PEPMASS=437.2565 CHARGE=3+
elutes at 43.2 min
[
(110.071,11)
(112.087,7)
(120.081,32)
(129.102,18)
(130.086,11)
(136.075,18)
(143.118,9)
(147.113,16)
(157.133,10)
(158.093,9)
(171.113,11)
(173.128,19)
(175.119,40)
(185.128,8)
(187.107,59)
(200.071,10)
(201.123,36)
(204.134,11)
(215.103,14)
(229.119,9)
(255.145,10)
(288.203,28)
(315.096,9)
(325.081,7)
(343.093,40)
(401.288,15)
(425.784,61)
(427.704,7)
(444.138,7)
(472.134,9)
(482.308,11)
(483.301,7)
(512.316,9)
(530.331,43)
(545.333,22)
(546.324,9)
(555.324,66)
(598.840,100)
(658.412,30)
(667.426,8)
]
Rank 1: LSSGDLRVPIPR
Probability: 99%
Other possibilities: n/a
PTMs: none
Elemental formula: C57H100N18O17
Mass error: -2.8 ppm
Explained intensity: 45%
Backbone bonds with an ion: 6 of 11
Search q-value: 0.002
Protein match: Pleckstrin homology-like domain family B member 1 (Phldb1, Q6PDH0)
Position in protein: 564-575
Protein's organism: Mus musculus
Stretches of unproven order: S3-G4, L6-V8, P9-P11
Fragment assignments: y1+ 175.119 | y4+ 482.308 | y7++ 425.784 | y8++ 483.301 | y10++ 555.324 | y11++ 598.840 | b2+ 201.123 | y1-NH3+ 158.093 | y2-NH3+ 255.145 | y10-H2O++ 546.324 | a2+ 173.128 | internal DL 229.119 | immonium R-NH3 112.087

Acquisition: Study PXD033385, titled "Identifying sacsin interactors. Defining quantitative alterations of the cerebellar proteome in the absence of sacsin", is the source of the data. Species listed for the study: Homo sapiens and Mus musculus. Experimental condition: strain: C57BL/6; material: cerebellum; genotype: Sacs knockout; extract: whole tissue lysate (8 M urea); method: Orbitrap Exploris 480. The protein sample was treated with trypsin for digestion. The technique used to fragment the peptides was HCD.